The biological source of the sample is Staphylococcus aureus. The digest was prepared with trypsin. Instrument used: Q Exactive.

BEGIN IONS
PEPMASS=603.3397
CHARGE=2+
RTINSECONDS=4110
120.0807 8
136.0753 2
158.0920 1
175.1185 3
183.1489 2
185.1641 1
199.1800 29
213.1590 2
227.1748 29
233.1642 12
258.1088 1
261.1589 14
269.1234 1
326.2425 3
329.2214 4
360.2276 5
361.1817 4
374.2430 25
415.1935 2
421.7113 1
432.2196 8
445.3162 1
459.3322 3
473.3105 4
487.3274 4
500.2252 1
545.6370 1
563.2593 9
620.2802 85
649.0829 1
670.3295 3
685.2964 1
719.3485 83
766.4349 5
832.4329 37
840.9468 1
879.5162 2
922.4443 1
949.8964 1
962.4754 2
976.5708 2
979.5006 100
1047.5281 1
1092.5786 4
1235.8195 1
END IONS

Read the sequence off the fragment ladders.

Precursor m/z 603.3397 at 2+ works out to 1204.665 Da neutral mass.

y-ion series, C-terminus onward, starting at 19.018 (water plus a proton):
y1 175.1185: +156.1007 = R
y 361.1817: +186.0632 = possibly W, or A + D, or E + G (order not shown)
y 432.2196: +71.0379 = A
y 563.2593: +131.0397 = M
y 620.2802: +57.0209 = G
y 719.3485: +99.0683 = V
y 832.4329: +113.0844 = L/I
y 979.5006: +147.0677 = F
y 1092.5786: +113.0780 = L/I
From: last y ion; to: whole peptide (MH+); difference: 113.09 = L/I

With a proton (1.007) as the starting point, the b ladder from the N-terminus reads:
b2 227.1748: +226.1675 = a mass that would fit L/I + L/I
b3 374.2430: +147.0682 = F
b4 487.3274: +113.0844 = L/I

Sequence with mass gaps: LLFLVGMA<gap 186.0632>R. L = Leu or Ile.

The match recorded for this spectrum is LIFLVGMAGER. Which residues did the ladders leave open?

GE accounts for the 186.0632 gap (calc. 186.064).
Calculated mass 1204.664 Da; observed 1204.665 Da.

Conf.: 99%
Peaks accounted for:
m/z 120.0807: imm(F)
m/z 158.0920: y1-NH3
m/z 175.1185: y1
m/z 185.1641: LV-CO internal
m/z 199.1800: a2
m/z 213.1590: LV internal
m/z 227.1748: b2
m/z 233.1642: IF-CO internal
m/z 258.1088: AGE internal
m/z 261.1589: IF internal
m/z 360.2276: FLV internal
m/z 361.1817: y3
m/z 374.2430: b3
m/z 415.1935: y4-NH3
m/z 432.2196: y4
m/z 459.3322: a4
m/z 473.3105: IFLV internal
m/z 487.3274: b4
m/z 563.2593: y5
m/z 620.2802: y6
m/z 719.3485: y7
m/z 832.4329: y8
m/z 962.4754: y9-NH3
m/z 979.5006: y9
m/z 1092.5786: y10